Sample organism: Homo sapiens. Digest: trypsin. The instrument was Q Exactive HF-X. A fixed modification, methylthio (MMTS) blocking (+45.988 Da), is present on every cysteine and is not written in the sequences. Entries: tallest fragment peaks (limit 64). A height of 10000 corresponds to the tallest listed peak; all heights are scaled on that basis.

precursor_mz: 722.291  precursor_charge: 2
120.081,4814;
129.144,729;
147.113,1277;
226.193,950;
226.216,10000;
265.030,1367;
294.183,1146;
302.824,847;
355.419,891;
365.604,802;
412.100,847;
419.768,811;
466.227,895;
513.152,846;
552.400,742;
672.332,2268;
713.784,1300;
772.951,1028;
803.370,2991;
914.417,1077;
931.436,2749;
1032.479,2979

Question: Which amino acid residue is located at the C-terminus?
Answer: Lysine (K)

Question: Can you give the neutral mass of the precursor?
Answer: The value is 1442.567 Da, the product of (m/z − 1.00728) and 2.

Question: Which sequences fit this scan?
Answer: CDFTQMSQYFK (0.99)

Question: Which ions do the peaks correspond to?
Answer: 120.081 imm. F, 147.113 y(1), 265.030 b(2), 294.183 y(2), 412.100 b(3), 466.227 y(7)^2, 513.152 b(4), 672.332 y(5), 713.784 precursor-17^2, 803.370 y(6), 914.417 y(7)-17, 931.436 y(7), 1032.479 y(8)

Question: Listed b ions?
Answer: b2, b3 and b4.

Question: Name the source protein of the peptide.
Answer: DNA topoisomerase 1 (TOP1, P11387), residues 300 to 310.

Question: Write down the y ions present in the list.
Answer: y1, y2, y5, y6, y7 and y8.

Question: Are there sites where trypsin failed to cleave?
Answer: None.